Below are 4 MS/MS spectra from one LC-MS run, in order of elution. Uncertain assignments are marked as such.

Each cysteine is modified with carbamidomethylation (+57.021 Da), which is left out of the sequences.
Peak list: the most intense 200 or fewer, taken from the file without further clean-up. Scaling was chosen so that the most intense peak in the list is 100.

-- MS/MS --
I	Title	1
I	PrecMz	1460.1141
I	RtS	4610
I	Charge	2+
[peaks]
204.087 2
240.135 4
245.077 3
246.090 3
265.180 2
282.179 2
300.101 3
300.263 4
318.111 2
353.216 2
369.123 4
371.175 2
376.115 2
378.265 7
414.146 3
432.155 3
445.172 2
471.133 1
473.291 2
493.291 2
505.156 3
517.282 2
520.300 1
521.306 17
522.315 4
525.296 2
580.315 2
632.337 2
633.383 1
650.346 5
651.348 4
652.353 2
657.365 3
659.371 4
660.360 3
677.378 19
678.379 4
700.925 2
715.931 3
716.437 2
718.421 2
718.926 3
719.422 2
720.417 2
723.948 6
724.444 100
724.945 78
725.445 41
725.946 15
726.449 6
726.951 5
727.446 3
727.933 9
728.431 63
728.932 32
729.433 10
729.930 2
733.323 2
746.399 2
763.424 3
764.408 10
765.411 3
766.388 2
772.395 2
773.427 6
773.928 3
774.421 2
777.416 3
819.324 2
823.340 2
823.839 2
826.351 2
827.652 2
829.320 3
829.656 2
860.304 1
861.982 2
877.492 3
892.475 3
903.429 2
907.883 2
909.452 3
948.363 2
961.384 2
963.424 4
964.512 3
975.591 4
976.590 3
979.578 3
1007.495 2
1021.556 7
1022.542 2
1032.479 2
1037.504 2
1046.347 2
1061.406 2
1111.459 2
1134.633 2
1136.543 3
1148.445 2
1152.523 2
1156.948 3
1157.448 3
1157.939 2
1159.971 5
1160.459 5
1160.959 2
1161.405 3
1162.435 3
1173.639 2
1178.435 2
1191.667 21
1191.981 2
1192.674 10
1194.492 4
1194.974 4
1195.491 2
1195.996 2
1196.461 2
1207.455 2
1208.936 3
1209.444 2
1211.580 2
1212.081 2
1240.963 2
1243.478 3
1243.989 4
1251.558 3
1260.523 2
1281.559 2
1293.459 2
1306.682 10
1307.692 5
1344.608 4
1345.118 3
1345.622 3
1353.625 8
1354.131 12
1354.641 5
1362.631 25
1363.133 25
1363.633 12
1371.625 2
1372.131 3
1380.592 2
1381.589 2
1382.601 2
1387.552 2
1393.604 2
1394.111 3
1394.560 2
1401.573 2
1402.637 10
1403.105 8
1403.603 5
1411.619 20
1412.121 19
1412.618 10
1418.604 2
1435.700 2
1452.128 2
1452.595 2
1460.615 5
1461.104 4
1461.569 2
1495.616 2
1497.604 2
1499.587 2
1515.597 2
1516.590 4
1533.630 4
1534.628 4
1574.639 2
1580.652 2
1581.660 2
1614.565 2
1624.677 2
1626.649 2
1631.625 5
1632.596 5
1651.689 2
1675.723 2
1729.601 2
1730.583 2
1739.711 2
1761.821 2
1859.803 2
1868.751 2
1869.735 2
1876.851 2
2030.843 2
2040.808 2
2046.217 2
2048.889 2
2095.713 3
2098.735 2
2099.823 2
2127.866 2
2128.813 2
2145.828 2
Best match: S(+79.97)SQGTESGK(+4.03)DS(+79.97)EQENGLGSLSPSDLNK(+4.03), probability 0.85; anything else, probability 0.15
Calculated monoisotopic mass: 2918.2307 Da; Bonds covered: 13 of 26; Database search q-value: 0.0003; Organism: Homo sapiens; Measured neutral mass: 2918.214 Da
Identified fragments: 1191.667 y12; 677.378 y6; 764.408 y7; 1192.674 y12 iso1; 378.265 y3; 1021.556 y10; 678.379 y6 iso1; 963.424 b10-H3PO4; 1516.590 b14-H3PO4; 659.371 y6-H2O; 765.411 y7 iso1; 964.512 y9; 877.492 y8; 660.360 y6-NH3; 265.180 y2; 1061.406 b10; 1614.565 b14; 1387.552 b13-H3PO4; 493.291 y4; 746.399 y7-H2O; 580.315 y5; 1173.639 y12-H2O; 1134.633 y11

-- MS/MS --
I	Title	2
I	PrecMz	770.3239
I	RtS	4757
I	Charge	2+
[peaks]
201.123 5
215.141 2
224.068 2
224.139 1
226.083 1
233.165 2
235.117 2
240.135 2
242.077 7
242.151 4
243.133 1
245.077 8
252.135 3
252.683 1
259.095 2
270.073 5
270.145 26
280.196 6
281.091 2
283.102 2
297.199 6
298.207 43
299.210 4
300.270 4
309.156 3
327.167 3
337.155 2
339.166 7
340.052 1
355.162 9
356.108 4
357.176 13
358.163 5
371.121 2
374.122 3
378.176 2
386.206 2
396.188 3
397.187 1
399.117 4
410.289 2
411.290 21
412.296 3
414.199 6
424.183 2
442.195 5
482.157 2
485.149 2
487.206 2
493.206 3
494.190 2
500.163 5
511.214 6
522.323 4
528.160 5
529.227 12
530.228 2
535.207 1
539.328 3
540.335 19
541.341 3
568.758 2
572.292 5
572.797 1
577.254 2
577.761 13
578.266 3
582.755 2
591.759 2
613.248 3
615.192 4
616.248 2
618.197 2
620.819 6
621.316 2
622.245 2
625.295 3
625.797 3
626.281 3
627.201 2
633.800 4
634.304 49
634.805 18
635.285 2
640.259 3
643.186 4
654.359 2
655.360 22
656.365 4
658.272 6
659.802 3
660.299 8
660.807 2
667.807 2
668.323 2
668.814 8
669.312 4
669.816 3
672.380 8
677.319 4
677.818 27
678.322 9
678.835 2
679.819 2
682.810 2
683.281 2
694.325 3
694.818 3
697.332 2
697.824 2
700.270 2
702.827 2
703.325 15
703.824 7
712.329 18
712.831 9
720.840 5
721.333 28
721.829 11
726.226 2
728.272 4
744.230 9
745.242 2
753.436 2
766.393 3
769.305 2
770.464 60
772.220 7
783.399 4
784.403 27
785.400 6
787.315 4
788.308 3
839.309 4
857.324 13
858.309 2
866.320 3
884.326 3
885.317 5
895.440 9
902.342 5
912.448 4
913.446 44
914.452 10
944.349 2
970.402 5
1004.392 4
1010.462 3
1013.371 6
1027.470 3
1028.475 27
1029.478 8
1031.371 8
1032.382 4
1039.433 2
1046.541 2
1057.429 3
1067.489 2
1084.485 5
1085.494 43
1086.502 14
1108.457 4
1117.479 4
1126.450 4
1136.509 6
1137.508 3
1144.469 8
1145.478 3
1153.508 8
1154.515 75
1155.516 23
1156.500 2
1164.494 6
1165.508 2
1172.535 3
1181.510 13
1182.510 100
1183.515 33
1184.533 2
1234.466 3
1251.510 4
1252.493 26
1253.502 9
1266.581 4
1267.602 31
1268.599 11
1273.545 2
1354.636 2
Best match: SSLS(+79.97)GDEEDELFK(+4.03), probability 0.99
Calculated monoisotopic mass: 1538.6327 Da; Bonds covered: 9 of 12; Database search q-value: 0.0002; Organism: Homo sapiens; Measured neutral mass: 1538.633 Da
Identified fragments: 1154.515 y10-H3PO4; 634.304 y11-H3PO4++; 913.446 y7; 298.207 y2; 1085.494 y9; 1267.602 y11-H3PO4; 721.333 prec-H3PO4++; 784.403 y6; 677.818 y12-H3PO4++; 1028.475 y8; 1252.493 y10; 270.145 b3-H2O; 1155.516 y10-H3PO4 iso1; 655.360 y5; 411.290 y3; 540.335 y4; 634.805 y11-H3PO4++ iso1; 1086.502 y9 iso1; 357.176 b4-H3PO4; 577.761 y10-H3PO4++; 529.227 b6-H3PO4; 721.829 prec-H3PO4++ iso1; 1268.599 y11-H3PO4 iso1; 914.452 y7 iso1; 895.440 y7-H2O; 1253.502 y10 iso1; 678.322 y12-H3PO4++ iso1; 1029.478 y8 iso1; 1144.469 b11-H3PO4; 1031.371 b10-H3PO4; 245.077 internal-DE; 785.400 y6 iso1; 414.199 b5-H3PO4; 658.272 b7-H3PO4; 280.196 y2-H2O; 201.123 internal-SL; 902.342 b9-H3PO4; 358.163 internal-DEL; 522.323 y4-H2O; 656.365 y5 iso1; 299.210 y2 iso1; 787.315 b8-H3PO4; 1032.382 b10-H3PO4 iso1; 356.108 internal-DEE-H2O; 374.122 internal-DEE; 541.341 y4 iso1; 412.296 y3 iso1; 578.266 y10-H3PO4++ iso1; 766.393 y6-H2O; 1010.462 y8-H2O; 1145.478 b11-H3PO4 iso1; 1067.489 y9-H2O; 487.206 internal-EDEL; 1354.636 y12-H3PO4; 627.201 b6; 530.228 b6-H3PO4 iso1; 281.091 internal-LS(+79.97); 259.095 internal-EE; 215.141 internal-EL-CO; 243.133 internal-EL; 340.052 internal-S(+79.97)GD

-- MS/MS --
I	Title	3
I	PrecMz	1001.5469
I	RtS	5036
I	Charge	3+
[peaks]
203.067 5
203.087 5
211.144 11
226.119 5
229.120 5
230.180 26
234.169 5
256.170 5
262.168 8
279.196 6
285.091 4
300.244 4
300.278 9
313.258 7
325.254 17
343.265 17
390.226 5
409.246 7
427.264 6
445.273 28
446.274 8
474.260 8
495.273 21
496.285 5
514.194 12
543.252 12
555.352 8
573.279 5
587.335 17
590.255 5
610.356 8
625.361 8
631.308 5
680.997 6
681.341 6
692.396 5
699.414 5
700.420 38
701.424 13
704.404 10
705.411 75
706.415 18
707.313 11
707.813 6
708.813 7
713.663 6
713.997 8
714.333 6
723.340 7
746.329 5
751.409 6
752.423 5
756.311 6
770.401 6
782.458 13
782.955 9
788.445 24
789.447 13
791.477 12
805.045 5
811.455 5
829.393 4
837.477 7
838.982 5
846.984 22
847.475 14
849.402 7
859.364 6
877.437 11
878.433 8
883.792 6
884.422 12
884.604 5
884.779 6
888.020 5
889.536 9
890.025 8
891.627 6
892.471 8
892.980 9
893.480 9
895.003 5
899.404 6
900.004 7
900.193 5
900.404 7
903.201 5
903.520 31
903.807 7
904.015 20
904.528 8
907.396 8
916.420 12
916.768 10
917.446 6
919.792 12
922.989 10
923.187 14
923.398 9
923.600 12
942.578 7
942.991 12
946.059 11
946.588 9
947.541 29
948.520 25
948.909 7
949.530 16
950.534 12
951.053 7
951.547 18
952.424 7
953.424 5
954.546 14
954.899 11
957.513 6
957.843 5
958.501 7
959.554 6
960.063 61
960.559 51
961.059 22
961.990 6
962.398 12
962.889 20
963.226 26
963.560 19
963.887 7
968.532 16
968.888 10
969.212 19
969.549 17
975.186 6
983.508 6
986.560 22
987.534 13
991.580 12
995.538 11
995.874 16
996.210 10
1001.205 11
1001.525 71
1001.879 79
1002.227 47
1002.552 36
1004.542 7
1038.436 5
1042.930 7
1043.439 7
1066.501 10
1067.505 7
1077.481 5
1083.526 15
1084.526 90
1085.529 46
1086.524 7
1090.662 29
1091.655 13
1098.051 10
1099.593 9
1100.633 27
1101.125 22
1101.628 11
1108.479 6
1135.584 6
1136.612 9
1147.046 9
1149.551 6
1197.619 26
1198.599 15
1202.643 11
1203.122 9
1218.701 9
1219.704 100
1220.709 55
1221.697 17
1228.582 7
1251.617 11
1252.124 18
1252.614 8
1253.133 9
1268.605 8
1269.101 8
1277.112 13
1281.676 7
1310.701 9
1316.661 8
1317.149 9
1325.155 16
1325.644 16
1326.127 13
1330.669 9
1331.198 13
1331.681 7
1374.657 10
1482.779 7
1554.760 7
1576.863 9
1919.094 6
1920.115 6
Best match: K(+4.03)PLPDHVSIVEPK(+4.03)DEILPTT(+79.97)PISEQK(+4.03), probability 0.98
Calculated monoisotopic mass: 3001.6166 Da; Bonds covered: 17 of 25; Organism: Homo sapiens; Measured neutral mass: 3001.619 Da
Identified fragments: 1219.704 b11; 1084.526 y9; 705.411 y6; 960.063 b17++; 1220.709 b11 iso1; 960.559 b17++ iso1; 1085.529 y9 iso1; 700.420 internal-PK(+4.03)DEIL; 903.520 b16++; 1090.662 b10; 1100.633 b20-H3PO4++; 230.180 b2; 1197.619 y10; 788.445 y7-H3PO4; 986.560 y9-H3PO4; 846.984 b15++; 961.059 b17++ iso2; 495.273 y4; 904.015 b16++ iso1; 951.547 b17-NH3++; 706.415 y6 iso1; 343.265 b3; 325.254 b3-H2O; 587.335 internal-PK(+4.03)DEI; 995.874 prec-H2O+++ iso1; 789.447 y7-H3PO4 iso1; 701.424 internal-PK(+4.03)DEIL iso1; 782.458 b14++; 791.477 b7; 991.580 b9; 995.538 prec-H2O+++; 211.144 internal-PL; 1066.501 y9-H2O; 968.888 prec-H3PO4+++; 996.210 prec-H2O+++ iso2; 893.480 y15++ iso2; 892.980 y15++ iso1; 1330.669 y23++; 1310.701 y11; 782.955 b14++ iso1; 892.471 y15++; 555.352 b5; 262.168 y2-NH3; 610.356 b11++; 951.053 b17-H2O++; 1086.524 y9 iso2; 1554.760 y13; 1067.505 y9-H2O iso1; 279.196 y2; 1919.094 b17; 957.513 y25+++; 390.226 y3-H2O; 895.003 b16-NH3++; 957.843 y25+++ iso1; 229.120 internal-VE; 692.396 b6

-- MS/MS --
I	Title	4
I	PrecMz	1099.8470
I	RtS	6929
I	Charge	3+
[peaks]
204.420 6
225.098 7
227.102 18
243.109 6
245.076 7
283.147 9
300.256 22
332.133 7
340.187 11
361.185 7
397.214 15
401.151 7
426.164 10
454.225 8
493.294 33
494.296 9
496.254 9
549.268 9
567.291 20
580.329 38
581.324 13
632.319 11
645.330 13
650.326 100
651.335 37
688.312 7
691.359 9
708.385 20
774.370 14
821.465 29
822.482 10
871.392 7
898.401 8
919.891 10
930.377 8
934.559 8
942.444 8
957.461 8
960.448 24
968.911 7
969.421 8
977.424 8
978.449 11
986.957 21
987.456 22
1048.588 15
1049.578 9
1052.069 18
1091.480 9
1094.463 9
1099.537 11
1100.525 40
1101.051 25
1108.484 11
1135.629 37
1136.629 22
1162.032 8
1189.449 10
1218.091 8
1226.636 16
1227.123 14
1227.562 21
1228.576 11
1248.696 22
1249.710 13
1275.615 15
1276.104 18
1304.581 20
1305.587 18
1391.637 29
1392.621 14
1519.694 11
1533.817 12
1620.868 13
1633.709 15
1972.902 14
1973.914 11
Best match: HSVTAAT(+79.97)PPPS(+79.97)PTSGESGDLLSNLLQSPSSAK(+4.03), probability 0.80; HSVTAAT(+79.97)PPPSPTS(+79.97)GESGDLLSNLLQSPSSAK(+4.03), probability 0.05; anything else, probability 0.15
These differ only in where the modification sits.
Organism: Homo sapiens; Measured neutral mass: 3296.519 Da
Identified fragments for the first candidate: 650.326 b7-H3PO4; 580.329 y6; 651.335 b7-H3PO4 iso1; 1135.629 y11; 493.294 y5; 821.465 y8; 1248.696 y12; 1136.629 y11 iso1; 567.291 b6; 708.385 y7; 1226.636 y25-H3PO4++; 1275.615 y25++; 1048.588 y10; 1392.621 y27-H2O++; 1249.710 y12 iso1; 1620.868 y16; 1533.817 y15; 1108.484 b11-H3PO4; 919.891 b19-H3PO4++; 496.254 b5; 494.296 y5 iso1; 549.268 b6-H2O; 691.359 y7-NH3; 1218.091 y24-H2O++; 934.559 y9; 225.098 b2

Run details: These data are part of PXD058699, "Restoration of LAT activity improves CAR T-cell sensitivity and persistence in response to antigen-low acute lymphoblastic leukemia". This one is from Homo sapiens. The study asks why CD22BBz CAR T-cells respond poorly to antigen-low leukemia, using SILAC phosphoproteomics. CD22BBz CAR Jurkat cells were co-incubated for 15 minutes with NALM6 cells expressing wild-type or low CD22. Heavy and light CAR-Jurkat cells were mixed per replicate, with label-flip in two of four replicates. Digestion was done with trypsin. Instrument = Q Exactive HF-X; fragmentation = HCD.